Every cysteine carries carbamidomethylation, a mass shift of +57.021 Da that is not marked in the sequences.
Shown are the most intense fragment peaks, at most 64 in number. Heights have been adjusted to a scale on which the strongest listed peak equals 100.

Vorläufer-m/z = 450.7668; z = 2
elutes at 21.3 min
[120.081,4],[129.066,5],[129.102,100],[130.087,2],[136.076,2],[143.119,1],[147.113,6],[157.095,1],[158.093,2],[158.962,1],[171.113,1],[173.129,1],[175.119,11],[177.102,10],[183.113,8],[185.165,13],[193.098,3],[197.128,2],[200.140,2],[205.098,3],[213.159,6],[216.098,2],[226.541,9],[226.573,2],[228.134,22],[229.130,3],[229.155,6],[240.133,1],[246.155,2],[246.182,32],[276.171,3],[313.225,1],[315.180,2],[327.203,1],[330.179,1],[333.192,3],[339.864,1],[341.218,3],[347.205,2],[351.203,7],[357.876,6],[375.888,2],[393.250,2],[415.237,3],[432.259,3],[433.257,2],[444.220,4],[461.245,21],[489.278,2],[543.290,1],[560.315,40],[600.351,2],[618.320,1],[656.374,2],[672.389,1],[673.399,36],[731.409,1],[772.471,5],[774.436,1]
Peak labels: 175.119 y1, 246.155 y2, 347.205 y3, 461.245 y4, 560.315 y5, 673.399 y6, 772.471 y7, 129.066 b2, 228.134 b3, 341.218 b4, 158.093 y1-NH3, 229.130 y2-NH3, 330.179 y3-NH3, 444.220 y4-NH3, 543.290 y5-NH3, 656.374 y6-NH3, 200.140 a3, 313.225 a4, 327.203 internal LVN
Rank 1: GAVLVNTAR (prob. 99%)
PTMs: none
Elemental formula: C38H69N13O12
Calculated monoisotopic mass: 899.5189 Da
Intensity explained: 39%
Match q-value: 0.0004
Precursor neutral mass: 899.519 Da

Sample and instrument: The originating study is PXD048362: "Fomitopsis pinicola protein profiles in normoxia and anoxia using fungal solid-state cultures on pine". Material from Fomitopsis pinicola was analysed. Digested with trypsin. These spectra were measured on Orbitrap Exploris 480.